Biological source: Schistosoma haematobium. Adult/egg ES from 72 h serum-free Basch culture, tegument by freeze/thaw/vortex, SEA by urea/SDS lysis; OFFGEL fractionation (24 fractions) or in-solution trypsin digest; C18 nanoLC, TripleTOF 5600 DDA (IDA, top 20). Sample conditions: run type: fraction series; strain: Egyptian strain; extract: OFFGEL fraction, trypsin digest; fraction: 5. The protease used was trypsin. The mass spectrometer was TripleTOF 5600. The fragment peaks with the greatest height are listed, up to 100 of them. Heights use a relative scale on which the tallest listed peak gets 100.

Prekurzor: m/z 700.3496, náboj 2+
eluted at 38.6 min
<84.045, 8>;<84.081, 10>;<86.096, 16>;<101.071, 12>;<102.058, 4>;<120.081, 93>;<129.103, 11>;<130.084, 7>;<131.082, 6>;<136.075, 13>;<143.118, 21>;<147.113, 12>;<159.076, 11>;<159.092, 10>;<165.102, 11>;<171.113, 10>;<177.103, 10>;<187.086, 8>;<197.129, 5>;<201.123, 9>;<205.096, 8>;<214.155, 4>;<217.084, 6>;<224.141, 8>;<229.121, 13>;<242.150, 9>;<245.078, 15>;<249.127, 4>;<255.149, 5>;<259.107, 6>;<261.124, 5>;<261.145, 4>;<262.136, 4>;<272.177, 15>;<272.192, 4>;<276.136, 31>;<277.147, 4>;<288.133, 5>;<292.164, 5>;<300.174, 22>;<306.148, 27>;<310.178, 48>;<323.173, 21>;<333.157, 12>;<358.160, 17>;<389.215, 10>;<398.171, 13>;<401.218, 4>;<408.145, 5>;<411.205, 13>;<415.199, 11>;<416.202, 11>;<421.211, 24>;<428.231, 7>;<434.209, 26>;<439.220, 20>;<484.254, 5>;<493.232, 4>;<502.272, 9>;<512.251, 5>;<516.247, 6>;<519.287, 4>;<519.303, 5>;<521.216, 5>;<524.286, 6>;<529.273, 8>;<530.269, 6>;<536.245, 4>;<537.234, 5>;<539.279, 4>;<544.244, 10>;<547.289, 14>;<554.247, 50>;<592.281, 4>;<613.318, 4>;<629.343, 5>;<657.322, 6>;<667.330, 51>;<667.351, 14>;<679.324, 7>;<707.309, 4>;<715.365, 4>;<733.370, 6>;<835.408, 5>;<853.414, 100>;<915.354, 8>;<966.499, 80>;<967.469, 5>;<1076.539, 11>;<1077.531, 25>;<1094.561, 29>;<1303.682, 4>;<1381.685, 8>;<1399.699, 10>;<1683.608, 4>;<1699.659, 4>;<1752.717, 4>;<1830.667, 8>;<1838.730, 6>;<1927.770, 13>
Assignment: TGFQLWLDEYK
Probability: 99%
Alternatives: none
Elemental formula: C67H94N14O19
Calculated monoisotopic mass: 1398.6820 Da
Matched intensity: 75%
Backbone bonds with an ion: 9 of 10
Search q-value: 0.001
From protein: GLIPR1-like protein 1 (MS3_07294, A0A094ZX17)
Protein's organism: Schistosoma haematobium
Measured neutral mass: 1398.685 Da
Order not shown by the fragments: T1-G2
Annotated peaks: y1+ (147.113), y2+ (310.178), y3+ (439.220), y4+ (554.247), y5+ (667.330), y6+ (853.414), y7+ (966.499), y8+ (1094.561), b2+ (159.076), b3+ (306.148), b4+ (434.209), b5+ (547.289), b6+ (733.370), y1-H2O+ (129.103), y2-H2O+ (292.164), y3-H2O+ (421.211), y4-H2O+ (536.245), y6-H2O+ (835.408), y8-H2O+ (1076.539), y8-NH3+ (1077.531), b3-H2O+ (288.133), b5-H2O+ (529.273), b5-NH3+ (530.269), b6-H2O+ (715.365), a2+ (131.082), a5+ (519.287), p+ (1399.699), internal GF-CO (177.103), internal LD-CO (201.123), internal GF (205.096), internal QL-CO (214.155), internal DE-CO (217.084), internal LD (229.121), internal QL (242.150), internal DE (245.078), internal LW-CO (272.177), internal FQ (276.136), internal LW (300.174), internal GFQ (333.157), internal LDE (358.160), internal FQL (389.215), internal DEY (408.145), internal WLD (415.199), internal QLW (428.231), internal WLDE (544.244), immonium E-H2O (84.045), immonium K-NH3 (84.081), immonium L/I (86.096), immonium Q (101.071), immonium E (102.058), immonium F (120.081), immonium Y (136.075), immonium W (159.092)